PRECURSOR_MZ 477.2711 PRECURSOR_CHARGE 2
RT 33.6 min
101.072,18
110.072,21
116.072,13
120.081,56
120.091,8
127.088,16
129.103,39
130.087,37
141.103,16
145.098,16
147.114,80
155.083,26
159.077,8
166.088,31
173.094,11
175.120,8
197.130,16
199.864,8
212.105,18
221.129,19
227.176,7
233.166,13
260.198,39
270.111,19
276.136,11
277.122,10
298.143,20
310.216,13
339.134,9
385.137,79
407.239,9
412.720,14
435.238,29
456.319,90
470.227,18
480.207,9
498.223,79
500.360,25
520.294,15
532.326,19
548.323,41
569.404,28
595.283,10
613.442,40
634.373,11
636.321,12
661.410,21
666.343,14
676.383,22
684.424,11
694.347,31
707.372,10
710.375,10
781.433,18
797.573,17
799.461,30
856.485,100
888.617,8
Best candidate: PGDDIPVIK, almost certain, 99%
Formula: C43H72N10O14
Bond coverage: 8 of 8
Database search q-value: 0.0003
Source protein: Elongation factor Tu (tuf, A0A4P6HN18)
Order not shown by the fragments: none
Peak annotations: 856.485: y8, 456.319: y4, 147.114: y1, 385.137: b4, 498.223: b5, 260.198: y2, 129.103: y1-H2O, 130.087: y1-NH3, 694.347: b7, 799.461: y7, 569.404: y5, 155.083: b2, 270.111: b3, 470.227: a5, 197.130: internal PV, 127.088: a2, 310.216: internal IPV, 684.424: y6, 595.283: b6, 480.207: b5-H2O

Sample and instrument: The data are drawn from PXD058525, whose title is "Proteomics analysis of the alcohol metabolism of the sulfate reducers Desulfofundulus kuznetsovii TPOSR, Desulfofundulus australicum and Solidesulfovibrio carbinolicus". The digest was prepared with trypsin. Fragment spectra were generated by HCD and measured on Orbitrap Exploris 480.